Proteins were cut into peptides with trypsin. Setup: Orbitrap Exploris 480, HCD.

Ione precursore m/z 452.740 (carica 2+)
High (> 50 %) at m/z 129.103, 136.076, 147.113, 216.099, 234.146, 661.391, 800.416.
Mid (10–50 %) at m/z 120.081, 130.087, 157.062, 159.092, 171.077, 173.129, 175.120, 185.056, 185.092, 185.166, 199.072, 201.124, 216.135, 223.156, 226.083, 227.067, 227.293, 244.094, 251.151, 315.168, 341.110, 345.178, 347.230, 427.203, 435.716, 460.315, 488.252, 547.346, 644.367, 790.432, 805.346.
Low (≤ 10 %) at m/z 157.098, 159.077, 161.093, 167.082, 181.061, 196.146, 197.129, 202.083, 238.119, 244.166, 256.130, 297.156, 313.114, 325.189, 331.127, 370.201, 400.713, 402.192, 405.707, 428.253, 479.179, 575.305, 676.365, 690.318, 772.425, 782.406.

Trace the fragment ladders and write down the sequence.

Precursor (2+) at m/z 452.740: neutral mass 903.465 Da.

y series read C-terminus first; origin at water plus a proton (19.018):
y1 147.113: +128.095 = K
y2 234.146: +87.033 = S
y3 347.230: +113.084 = L/I
y4 460.315: +113.085 = L/I
y5 547.346: +87.031 = S
y6 661.391: +114.045 = N
y7 790.432: +129.041 = E
Remainder from the last y ion to MH+: 114.04 = N

The assignment is NENSLLSK, and calculation gives its mass as 903.466 Da. The steps do not tell L from I, so the letters chosen there are not shown by the ladders.

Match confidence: 0.99
Annotated peaks: 129.10 is y1-H2O, 130.09 is y1-NH3, 147.11 is y1, 173.13 is internal-SL-CO, 201.12 is internal-SL, 202.08 is internal-NS, 216.10 is a2, 216.14 is y2-H2O, 226.08 is b2-H2O, 227.07 is b2-NH3, 234.15 is y2, 244.09 is b2, 297.16 is internal-NSL-H2O, 313.11 is internal-ENS-H2O, 315.17 is internal-NSL, 331.13 is internal-ENS, 341.11 is b3-NH3, 347.23 is y3, 428.25 is internal-NSLL, 460.32 is y4, 547.35 is y5, 644.37 is y6-NH3, 661.39 is y6, 772.43 is y7-H2O, 790.43 is y7